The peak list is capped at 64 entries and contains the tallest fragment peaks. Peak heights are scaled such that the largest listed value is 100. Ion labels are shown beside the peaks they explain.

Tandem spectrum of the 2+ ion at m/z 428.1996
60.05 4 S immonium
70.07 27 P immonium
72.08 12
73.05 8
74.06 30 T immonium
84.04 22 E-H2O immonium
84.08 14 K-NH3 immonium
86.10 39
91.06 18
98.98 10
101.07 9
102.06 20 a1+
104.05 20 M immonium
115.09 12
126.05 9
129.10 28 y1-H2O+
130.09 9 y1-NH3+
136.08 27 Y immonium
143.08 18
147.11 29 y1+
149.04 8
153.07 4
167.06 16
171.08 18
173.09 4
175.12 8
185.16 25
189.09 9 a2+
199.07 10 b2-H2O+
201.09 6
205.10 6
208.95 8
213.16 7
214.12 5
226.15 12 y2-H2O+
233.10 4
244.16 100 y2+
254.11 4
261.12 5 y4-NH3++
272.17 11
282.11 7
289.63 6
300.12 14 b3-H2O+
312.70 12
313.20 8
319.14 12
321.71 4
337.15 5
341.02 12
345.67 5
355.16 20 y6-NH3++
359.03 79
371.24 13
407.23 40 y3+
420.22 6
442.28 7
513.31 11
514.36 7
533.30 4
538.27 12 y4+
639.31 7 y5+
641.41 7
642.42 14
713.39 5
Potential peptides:
- ESTMYPK, near certain, 99%
PTMs: none | Elemental formula: C37H58N8O13S | Calculated mass: 854.3844 Da | Precursor error: +0.3 ppm | Share of listed intensity explained: 48% | Bond coverage: 5 of 6 | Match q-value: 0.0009 | Protein: Protein RCC2 (RCC2, Q9P258) | Taxon: Homo sapiens | Neutral mass: 854.385 Da | Order not fixed by the main ion series: E1-S2
Likely interfering peptide: AAAEAAVPR (2+, m/z 428.24): 143.08 b2+; 175.12 y1+; 214.12 b3+; 272.17 y2+; 442.28 y4+; 513.31 y5+; 713.39 y7+

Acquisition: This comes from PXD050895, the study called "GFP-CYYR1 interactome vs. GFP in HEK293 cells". The sample was prepared from Homo sapiens. Experimental condition: strain: HEK293; material: cell lysate; extract: GFP-Trap affinity pull-down. Protein digestion was performed with trypsin. The peptide ions were fragmented by HCD; the mass spectrometer was Q Exactive HF-X.